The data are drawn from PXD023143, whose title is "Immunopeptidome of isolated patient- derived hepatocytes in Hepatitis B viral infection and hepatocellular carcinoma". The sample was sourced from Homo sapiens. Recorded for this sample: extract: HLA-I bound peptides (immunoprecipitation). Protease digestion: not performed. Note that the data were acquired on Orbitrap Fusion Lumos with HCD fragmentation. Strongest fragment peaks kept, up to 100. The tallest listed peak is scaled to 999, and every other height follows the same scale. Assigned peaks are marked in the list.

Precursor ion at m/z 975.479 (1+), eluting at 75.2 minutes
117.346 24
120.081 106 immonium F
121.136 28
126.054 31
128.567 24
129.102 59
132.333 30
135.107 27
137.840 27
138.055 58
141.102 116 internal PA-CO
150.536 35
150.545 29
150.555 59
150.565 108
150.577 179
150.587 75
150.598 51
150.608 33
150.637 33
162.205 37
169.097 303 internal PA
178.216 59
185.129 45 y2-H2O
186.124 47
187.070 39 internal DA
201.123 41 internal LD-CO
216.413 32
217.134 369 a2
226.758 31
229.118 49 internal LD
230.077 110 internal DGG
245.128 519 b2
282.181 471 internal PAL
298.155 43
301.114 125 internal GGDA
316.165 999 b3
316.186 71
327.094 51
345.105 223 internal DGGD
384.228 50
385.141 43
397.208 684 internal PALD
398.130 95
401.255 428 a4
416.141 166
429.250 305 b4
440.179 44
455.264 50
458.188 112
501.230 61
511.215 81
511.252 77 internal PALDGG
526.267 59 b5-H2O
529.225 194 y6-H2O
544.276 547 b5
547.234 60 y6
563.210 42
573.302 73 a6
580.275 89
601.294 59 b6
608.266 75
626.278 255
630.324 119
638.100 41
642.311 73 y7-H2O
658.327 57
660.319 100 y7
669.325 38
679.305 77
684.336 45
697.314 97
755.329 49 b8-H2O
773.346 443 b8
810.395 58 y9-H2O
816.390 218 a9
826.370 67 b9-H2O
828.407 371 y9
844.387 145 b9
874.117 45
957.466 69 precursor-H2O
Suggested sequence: FPALDGGDAL
How sure: confident, 99%
Modifications: none
Elemental formula: C44H66N10O15
Theoretical neutral mass: 974.4709 Da
Intensity explained: 72%
Measured neutral mass: 974.472 Da